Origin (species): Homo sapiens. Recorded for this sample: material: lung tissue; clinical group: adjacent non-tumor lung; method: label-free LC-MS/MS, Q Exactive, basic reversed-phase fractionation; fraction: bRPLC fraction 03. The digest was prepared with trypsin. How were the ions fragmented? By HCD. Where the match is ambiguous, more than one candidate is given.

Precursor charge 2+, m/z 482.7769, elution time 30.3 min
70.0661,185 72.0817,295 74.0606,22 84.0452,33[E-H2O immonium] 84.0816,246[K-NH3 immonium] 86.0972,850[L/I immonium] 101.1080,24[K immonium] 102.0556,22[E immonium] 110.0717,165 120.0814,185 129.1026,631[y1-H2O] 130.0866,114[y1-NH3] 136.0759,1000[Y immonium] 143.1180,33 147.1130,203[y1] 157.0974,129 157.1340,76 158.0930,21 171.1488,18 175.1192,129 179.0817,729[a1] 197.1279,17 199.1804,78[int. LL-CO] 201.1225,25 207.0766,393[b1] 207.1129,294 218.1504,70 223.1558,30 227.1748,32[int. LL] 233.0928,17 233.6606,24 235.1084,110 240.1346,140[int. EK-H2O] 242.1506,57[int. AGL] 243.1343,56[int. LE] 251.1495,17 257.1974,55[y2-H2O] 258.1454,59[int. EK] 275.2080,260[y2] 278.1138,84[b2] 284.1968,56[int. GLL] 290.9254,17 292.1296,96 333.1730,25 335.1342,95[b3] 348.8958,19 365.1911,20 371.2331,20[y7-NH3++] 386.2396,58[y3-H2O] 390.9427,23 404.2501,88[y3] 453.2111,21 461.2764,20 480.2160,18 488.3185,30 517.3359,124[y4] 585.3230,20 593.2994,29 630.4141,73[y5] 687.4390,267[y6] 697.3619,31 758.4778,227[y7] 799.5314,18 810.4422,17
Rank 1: (+43.01)-YAGLLEKK
Probability: 99%
Chemical formula: C44H73N11O13; Mass error: +0.3 ppm; Intensity explained: 73%; Cleavages seen: 7 of 7; Taxon: Homo sapiens; Residues the ladder does not order: none